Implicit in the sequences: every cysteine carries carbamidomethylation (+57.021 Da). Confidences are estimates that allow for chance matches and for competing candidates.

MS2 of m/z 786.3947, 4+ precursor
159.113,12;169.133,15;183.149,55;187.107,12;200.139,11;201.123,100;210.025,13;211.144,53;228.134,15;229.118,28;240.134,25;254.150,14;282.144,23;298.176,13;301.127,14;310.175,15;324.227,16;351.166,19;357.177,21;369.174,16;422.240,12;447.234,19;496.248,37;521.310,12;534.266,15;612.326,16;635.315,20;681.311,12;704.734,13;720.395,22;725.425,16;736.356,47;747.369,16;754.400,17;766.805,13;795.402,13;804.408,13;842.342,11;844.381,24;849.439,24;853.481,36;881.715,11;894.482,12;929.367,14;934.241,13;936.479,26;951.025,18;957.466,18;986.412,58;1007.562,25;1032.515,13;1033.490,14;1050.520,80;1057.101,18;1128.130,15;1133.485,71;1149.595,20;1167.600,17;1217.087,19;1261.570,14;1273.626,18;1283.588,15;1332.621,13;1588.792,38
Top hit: EVASPLLSEVDLHYPDN(+0.98)LVNSLTTSHYK 0.65 / anything else 0.35
Neutral mass: 3141.550 Da
Marked peaks: 201.123 [a2+], 1050.520 [y9+], 736.356 [y6+], 229.118 [b2+], 936.479 [y8+], 849.439 [y7+], 282.144 [b3-H2O+], 635.315 [y5+], 1149.595 [y10+], 1217.087 [y21++], 447.234 [y3+], 1273.626 [y22++], 324.227 [int(PLL)], 369.174 [b4-H2O+], 310.175 [y2+], 534.266 [y4+], 1033.490 [y9-NH3+], 795.402 [y14++], 298.176 [int(SPL)], 1032.515 [y9-H2O+]

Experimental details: This sample is of Salmo salar origin. The sample: material: blood plasma. Proteins were cut into peptides with trypsin. The data come from Q Exactive.